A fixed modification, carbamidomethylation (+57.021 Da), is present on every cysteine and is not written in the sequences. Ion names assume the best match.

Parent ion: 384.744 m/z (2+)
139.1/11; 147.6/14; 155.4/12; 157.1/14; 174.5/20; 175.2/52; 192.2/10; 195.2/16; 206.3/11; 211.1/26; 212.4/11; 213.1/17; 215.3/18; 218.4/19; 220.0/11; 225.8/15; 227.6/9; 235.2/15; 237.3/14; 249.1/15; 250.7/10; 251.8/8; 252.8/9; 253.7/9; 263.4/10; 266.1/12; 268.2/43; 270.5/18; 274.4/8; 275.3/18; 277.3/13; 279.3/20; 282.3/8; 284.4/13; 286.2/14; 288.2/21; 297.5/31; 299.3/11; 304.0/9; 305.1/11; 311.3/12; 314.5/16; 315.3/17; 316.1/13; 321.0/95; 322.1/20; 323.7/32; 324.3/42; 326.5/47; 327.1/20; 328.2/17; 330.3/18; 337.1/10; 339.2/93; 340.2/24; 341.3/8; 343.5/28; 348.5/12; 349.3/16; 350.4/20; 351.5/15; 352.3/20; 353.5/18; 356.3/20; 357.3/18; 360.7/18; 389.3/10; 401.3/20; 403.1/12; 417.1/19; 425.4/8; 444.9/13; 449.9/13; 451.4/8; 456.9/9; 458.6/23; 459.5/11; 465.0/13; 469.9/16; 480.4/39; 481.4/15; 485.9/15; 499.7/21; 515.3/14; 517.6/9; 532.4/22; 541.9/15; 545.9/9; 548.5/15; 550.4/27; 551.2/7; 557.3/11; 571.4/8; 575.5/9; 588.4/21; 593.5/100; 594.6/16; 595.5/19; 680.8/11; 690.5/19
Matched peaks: nothing assigned
Candidate sequences: no confident match
Observed mass: 767.473 Da

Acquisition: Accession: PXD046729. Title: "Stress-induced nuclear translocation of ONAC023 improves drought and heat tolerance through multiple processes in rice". Sample origin: Oryza sativa. Sample details: strain: Zhonghua 11 (japonica); material: seedlings; extract: anti-FLAG immunoprecipitation, in-gel trypsin digest. Instrument of acquisition: LTQ Orbitrap Velos. Fragment m/z values are accurate only to about 0.5.